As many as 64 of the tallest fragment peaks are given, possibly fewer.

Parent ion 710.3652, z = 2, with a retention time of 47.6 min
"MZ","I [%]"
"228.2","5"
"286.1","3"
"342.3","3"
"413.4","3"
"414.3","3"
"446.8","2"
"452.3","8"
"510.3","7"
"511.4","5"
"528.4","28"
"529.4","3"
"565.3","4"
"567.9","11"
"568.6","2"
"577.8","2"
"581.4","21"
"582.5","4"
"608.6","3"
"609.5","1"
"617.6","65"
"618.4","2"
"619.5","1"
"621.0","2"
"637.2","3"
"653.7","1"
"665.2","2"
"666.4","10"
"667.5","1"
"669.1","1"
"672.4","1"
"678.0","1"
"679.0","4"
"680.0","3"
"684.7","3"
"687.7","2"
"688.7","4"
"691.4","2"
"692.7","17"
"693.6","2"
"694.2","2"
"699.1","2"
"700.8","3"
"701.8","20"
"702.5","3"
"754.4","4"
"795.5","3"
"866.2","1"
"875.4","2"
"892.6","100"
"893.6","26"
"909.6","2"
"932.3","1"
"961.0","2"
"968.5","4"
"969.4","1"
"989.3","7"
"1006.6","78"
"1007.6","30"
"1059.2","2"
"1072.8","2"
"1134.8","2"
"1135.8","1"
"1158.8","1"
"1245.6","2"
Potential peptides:
- GEVKNPETINYR (near certain)
Calculated mass: 1418.7154 Da
Precursor error: +0.3 ppm
Residues whose order the peaks leave open: G1-E2, N10-R12
Peak labels: 286.1 -> b_3+, 414.3 -> b_4+, 452.3 -> y_3+, 510.3 -> b_5-H2O+, 528.4 -> b_5+, 529.4 -> b_5+ isotope, 565.3 -> y_4+, 567.9 -> y_9++, 617.6 -> y_10++, 666.4 -> y_5+, 667.5 -> y_5+ isotope, 754.4 -> b_7+, 795.5 -> y_6+, 892.6 -> y_7+, 893.6 -> y_7+ isotope, 968.5 -> b_9+, 969.4 -> b_9+ isotope, 1006.6 -> y_8+, 1007.6 -> y_8+ isotope, 1134.8 -> y_9+, 1135.8 -> y_9+ isotope

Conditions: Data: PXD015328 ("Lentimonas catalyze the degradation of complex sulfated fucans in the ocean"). The study examines how the marine verrucomicrobium Lentimonas sp. CC4 degrades complex sulfated fucans from brown algae using a large plasmid carrying many glycoside hydrolases and sulfatases. Proteomes were compared across cultures grown in minimal medium on different carbon sources (iota-carrageenan, galactose, fucose, and sulfated fucans from two algae), in triplicate. Conditions of this sample: organism: Lentimonas sp; material: cells; extract: soluble proteins, in-gel tryptic digest. The proteins were cleaved with trypsin. Mass spectrometer LTQ Orbitrap, fragmentation CID. Expect fragment mass errors of up to 0.5 m/z.